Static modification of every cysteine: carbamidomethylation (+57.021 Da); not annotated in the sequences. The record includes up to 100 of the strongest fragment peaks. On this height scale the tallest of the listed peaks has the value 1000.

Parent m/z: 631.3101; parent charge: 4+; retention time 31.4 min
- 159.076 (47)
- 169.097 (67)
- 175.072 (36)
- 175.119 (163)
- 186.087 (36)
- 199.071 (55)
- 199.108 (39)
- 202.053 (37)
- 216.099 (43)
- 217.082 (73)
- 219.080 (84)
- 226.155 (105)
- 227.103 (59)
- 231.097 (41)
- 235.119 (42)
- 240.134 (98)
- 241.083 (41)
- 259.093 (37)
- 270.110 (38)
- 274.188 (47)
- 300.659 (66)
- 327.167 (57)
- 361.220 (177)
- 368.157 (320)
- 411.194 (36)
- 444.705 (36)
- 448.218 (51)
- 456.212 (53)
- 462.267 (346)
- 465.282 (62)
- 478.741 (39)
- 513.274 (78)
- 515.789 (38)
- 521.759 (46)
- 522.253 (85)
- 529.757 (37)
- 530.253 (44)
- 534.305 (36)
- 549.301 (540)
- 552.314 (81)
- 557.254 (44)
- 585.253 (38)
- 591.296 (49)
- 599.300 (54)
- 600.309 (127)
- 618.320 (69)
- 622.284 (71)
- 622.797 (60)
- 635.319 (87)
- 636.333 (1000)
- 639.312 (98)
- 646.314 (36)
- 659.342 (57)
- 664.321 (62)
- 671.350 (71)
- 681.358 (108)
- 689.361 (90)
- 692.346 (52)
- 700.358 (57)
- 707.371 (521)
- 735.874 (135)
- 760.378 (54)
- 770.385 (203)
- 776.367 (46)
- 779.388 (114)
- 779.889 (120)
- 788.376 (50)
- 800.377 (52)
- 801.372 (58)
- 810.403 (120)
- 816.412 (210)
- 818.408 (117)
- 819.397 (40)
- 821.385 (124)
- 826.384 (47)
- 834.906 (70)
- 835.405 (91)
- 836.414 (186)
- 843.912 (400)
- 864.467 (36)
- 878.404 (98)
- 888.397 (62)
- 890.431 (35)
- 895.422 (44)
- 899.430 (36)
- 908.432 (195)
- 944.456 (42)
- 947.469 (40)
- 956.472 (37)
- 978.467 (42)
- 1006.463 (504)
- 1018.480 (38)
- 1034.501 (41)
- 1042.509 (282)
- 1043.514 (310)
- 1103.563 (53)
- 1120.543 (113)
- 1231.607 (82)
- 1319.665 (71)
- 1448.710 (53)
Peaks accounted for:
| m/z | ion |
|---|---|
| 159.076 | int AS |
| 169.097 | int PA |
| 175.072 | int SS |
| 175.119 | y1 |
| 186.087 | int GQ |
| 199.071 | int SE-H2O |
| 217.082 | int SE |
| 226.155 | int PK |
| 231.097 | b2 |
| 235.119 | int HP |
| 240.134 | int PAA |
| 241.083 | int EE-H2O |
| 259.093 | int EE |
| 274.188 | y2 |
| 327.167 | int PAAS |
| 361.220 | y3 |
| 368.157 | b3 |
| 411.194 | b8^2 |
| 456.212 | int PAASE |
| 462.267 | y4 |
| 465.282 | int PKPAA |
| 549.301 | y5 |
| 552.314 | int PKPAAS |
| 585.253 | int PAASEE |
| 618.320 | y6-H2O |
| 635.319 | b6 |
| 636.333 | y6 |
| 646.314 | y13^2 |
| 689.361 | y7-H2O |
| 700.358 | b14^2 |
| 707.371 | y7 |
| 735.874 | b15^2 |
| 770.385 | b16-H2O^2 |
| 779.388 | b16^2 |
| 779.889 | b16^2 M+1 |
| 818.408 | y8-H2O |
| 821.385 | b8 |
| 834.906 | b17-H2O^2 |
| 835.405 | b17-NH3^2 |
| 836.414 | y8 |
| 843.912 | b17^2 |
| 878.404 | b9 |
| 899.430 | b18-H2O^2 |
| 908.432 | b18^2 |
| 944.456 | y19^2 |
| 978.467 | b20-H2O^2 |
| 1006.463 | b10 |
| 1231.607 | b12 |
Ranking:
1. TEHPGIGEGQPKPAASEEASSTSVR 99%
Modified residues: none; Chemical formula: C104H168N32O41; Mass error: +2.7 ppm; Cleavages seen: 18 of 24; Precursor neutral mass: 2521.211 Da; Order taken from the database: T1-E2, P4-I6, G7-E8, P11-K12, P13-A14

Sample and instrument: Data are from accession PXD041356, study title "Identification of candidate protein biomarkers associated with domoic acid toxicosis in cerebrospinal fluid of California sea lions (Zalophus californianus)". This sample is of Zalophus californianus origin. The protease used was trypsin. Run on Orbitrap Fusion Lumos.